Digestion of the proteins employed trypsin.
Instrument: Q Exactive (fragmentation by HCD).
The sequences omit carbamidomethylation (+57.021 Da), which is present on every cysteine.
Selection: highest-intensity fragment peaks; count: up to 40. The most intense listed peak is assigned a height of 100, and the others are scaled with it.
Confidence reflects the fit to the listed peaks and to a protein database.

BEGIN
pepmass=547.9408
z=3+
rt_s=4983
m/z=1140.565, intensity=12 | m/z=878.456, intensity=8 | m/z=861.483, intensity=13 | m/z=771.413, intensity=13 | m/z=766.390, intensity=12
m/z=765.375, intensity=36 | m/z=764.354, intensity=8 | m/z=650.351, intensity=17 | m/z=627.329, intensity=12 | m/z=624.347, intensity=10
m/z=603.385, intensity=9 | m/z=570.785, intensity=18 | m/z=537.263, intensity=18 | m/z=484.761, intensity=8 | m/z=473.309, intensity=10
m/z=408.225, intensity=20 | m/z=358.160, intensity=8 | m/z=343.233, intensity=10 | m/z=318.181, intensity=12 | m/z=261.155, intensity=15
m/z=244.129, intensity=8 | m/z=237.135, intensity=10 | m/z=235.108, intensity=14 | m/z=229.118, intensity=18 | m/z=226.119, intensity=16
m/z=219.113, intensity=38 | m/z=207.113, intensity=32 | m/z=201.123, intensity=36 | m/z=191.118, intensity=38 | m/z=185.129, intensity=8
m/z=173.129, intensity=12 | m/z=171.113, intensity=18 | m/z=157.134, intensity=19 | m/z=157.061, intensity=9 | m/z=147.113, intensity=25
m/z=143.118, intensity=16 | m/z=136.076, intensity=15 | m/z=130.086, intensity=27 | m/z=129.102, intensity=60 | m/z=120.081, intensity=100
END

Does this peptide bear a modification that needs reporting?
No, nothing to report.

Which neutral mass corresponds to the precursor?
1640.801 Da, found by subtracting 1.00728 from the m/z and multiplying the difference by 3.

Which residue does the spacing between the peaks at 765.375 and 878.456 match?
The spacing of 113.081 matches leucine or isoleucine (L/I), whose residue mass is 113.084.

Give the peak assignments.
immonium F = 120.081 | y1-H2O = 129.102 | y1-NH3 = 130.086 | y1 = 147.113 | y2-NH3 = 244.129 | y2 = 261.155 | internal DLE = 358.160 | y3 = 408.225 | y4 = 537.263 | y5 = 650.351 | b7 = 764.354 | y6 = 765.375 | y7 = 878.456

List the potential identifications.
SDKFQTGLDLEFNK (high, 99%)

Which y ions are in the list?
y1, y2, y3, y4, y5, y6 and y7.